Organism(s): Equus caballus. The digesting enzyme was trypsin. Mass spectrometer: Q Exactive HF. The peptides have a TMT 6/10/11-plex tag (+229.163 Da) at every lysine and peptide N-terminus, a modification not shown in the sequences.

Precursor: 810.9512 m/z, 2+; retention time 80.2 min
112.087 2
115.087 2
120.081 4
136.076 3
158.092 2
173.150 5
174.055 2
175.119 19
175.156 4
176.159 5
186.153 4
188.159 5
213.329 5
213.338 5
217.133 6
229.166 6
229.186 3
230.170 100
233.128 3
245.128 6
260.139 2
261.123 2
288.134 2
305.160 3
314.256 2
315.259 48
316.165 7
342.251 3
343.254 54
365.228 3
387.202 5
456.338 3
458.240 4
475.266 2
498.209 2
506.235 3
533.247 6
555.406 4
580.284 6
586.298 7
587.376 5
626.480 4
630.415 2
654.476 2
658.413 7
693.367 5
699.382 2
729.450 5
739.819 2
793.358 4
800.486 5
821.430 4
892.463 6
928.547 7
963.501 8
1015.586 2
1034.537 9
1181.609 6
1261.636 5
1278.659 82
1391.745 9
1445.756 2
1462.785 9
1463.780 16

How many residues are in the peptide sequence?
13 residues in total.

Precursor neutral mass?
1619.888 Da. Working: subtract the proton mass 1.00728 from the m/z, then multiply by 2.

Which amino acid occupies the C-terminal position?
That is arginine (R).

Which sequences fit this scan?
LPFAAAQIGNSFR, 0.99

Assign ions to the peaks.
112.087 = imm(R-NH3), 120.081 = imm(F), 158.092 = y1-NH3, 175.119 = y1, 217.133 = internal-PF-CO, 230.170 = whole tag, 245.128 = internal-PF, 305.160 = y2-NH3, 315.259 = a1, 316.165 = internal-PFA, 343.254 = b1, 387.202 = internal-PFAA, 458.240 = internal-PFAAA, 506.235 = y4-NH3, 580.284 = y5, 586.298 = internal-PFAAAQ, 587.376 = b3, 630.415 = a4, 658.413 = b4, 693.367 = y6, 729.450 = b5, 800.486 = b6, 821.430 = y7, 892.463 = y8, 928.547 = b7, 963.501 = y9, 1034.537 = y10, 1181.609 = y11, 1261.636 = y12-NH3, 1278.659 = y12